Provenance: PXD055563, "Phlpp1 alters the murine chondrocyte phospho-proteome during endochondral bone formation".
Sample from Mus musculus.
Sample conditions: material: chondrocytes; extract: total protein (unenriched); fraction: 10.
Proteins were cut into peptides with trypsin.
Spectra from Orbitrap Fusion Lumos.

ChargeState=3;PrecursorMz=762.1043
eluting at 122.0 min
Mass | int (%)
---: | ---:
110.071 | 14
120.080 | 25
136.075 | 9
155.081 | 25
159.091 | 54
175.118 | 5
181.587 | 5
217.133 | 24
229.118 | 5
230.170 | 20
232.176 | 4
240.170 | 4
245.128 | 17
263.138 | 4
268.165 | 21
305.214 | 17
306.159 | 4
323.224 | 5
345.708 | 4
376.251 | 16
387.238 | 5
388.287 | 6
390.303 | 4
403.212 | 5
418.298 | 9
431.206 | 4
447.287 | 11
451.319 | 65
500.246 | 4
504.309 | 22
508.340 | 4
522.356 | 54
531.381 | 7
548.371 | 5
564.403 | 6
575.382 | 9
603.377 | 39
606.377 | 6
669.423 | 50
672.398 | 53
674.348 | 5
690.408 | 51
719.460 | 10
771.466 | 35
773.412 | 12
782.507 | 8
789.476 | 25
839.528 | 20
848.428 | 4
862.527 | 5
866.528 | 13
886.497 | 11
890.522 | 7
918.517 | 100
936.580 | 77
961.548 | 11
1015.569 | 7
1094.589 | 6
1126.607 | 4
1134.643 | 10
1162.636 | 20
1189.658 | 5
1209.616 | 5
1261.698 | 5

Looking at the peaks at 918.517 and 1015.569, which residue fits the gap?
Measured gap 97.052 versus residue mass 97.053: a match to proline (P).

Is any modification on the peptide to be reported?
Yes - a TMTpro tag on the N-terminus and a TMTpro tag on K16.

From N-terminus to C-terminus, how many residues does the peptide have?
16 residues in total.

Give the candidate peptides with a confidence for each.
[+304.2071]-AAGVSVEPFWPGLFAK[+304.2071]
Confidence: confident, 99%

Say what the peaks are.
918.517 (b7), 936.580 (y6), 451.319 (y1), 159.091 (imm. W), 522.356 (y2), 672.398 (b5-H2O), 690.408 (b5), 669.423 (y3), 603.377 (b4), 771.466 (b6-H2O), 789.476 (b6), 120.080 (imm. F), 155.081 (internal PG), 217.133 (internal PF-CO), 504.309 (b3), 268.165 (internal PGL), 1162.636 (b9), 839.528 (y5), 305.214 (intact tag), 245.128 (internal PF), 376.251 (b1), 447.287 (b2), 1134.643 (a9), 575.382 (a4), 782.507 (y4), 890.522 (a7), 1015.569 (b8), 229.118 (internal VE), 431.206 (internal PFW)
Probably mixed in: [+304.2071]-TLSIFMEYMPGGSIK[+304.2071], 3+, precursor 761.42. Ions: 564.403 (y2), 606.377 (b3), 719.460 (b4), 862.527 (y6), 866.528 (b5), 1126.607 (b7)